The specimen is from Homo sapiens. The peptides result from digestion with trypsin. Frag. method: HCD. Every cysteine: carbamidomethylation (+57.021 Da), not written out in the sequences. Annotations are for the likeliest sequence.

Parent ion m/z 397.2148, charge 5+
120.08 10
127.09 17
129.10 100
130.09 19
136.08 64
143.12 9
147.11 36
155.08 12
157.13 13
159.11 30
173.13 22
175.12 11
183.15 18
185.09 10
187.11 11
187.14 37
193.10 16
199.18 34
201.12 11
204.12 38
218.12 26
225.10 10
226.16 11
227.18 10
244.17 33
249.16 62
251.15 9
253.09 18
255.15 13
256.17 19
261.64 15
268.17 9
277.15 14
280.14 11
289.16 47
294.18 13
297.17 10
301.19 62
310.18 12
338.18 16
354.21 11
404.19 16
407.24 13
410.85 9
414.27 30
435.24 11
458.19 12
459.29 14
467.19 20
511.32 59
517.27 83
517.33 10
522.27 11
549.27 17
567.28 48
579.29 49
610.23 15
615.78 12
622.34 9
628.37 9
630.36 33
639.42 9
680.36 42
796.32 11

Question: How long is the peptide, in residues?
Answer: 18 residues long.

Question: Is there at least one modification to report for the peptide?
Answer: None to report.

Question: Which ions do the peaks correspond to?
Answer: {"147.11": "y1 +K", "244.17": "y2 +P", "301.19": "y3 +G", "414.27": "y4 +L", "511.32": "y5 +P", "256.17": "y5²⁺", "639.42": "y6 +K", "185.09": "b2 +PS", "435.24": "b4 +LH", "218.12": "b4²⁺", "522.27": "b5 +S", "261.64": "b5²⁺", "615.78": "b11²⁺", "410.85": "b11³⁺", "129.10": "y1-H2O", "130.09": "y1-NH3", "226.16": "y2-H2O", "407.24": "a4", "268.17": "internal PLG", "338.18": "internal SLH"}

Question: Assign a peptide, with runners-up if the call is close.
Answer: PSLHSVNQDHDLKPLGPK, 99%

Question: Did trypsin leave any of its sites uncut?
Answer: The peptide contains none.

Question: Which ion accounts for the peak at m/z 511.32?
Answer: The m/z 511.32 peak is y5, meaning the last 5 residues (PLGPK), charge 1+.